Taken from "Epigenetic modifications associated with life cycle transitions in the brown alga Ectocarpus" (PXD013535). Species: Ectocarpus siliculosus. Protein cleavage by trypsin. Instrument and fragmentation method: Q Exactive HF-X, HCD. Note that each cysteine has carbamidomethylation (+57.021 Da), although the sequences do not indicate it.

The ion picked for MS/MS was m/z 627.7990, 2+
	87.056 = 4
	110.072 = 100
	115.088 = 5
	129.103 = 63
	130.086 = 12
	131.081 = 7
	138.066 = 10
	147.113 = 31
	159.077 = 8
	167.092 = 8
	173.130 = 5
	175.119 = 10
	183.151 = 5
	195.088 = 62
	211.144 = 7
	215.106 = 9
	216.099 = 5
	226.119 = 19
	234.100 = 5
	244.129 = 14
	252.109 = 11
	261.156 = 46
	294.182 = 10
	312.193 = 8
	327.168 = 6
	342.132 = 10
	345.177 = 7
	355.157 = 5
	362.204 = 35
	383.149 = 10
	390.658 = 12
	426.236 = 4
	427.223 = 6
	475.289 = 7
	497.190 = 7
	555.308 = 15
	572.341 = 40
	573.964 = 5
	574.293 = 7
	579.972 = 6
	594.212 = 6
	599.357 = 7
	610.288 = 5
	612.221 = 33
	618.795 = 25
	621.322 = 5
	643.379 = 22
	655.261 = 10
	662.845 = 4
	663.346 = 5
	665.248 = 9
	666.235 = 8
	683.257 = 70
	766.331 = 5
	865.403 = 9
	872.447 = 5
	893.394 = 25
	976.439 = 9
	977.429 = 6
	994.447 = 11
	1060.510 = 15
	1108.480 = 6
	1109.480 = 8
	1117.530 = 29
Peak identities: 110.072 = imm(H); 683.257 = b7; 129.103 = y1-H2O; 195.088 = b2; 261.156 = y2; 572.341 = y5; 362.204 = y3; 612.221 = b6; 147.113 = y1; 1117.530 = y11; 893.394 = b9; 618.795 = parent-H2O++; 643.379 = y6; 1060.510 = y10; 555.308 = y5-NH3; 244.129 = y2-NH3; 390.658 = b8++; 130.086 = y1-NH3; 994.447 = b10; 252.109 = b3; 342.132 = b7++; 383.149 = b4; 655.261 = a7; 294.182 = internal PLT-H2O; 865.403 = a9; 976.439 = b10-H2O; 665.248 = b7-H2O; 666.235 = b7-NH3; 167.092 = a2; 312.193 = internal PLT; 345.177 = y3-NH3; 475.289 = y4; 211.144 = internal PL; 497.190 = b5; 1108.480 = b11; 594.212 = b6-H2O; 872.447 = y8; 216.099 = internal TN; 234.100 = b3-H2O; 355.157 = a4; 183.151 = internal PL-CO; 87.056 = imm(N); 426.236 = internal PLTN
Candidates, best first:
#1 HGGMNDAPLTNK (prob. 99%)
Molecular formula: C51H83N17O18S; Error: +0.9 ppm; Explained intensity: 85%; Cleavages seen: 11 of 11; Order not fixed by the main ion series: none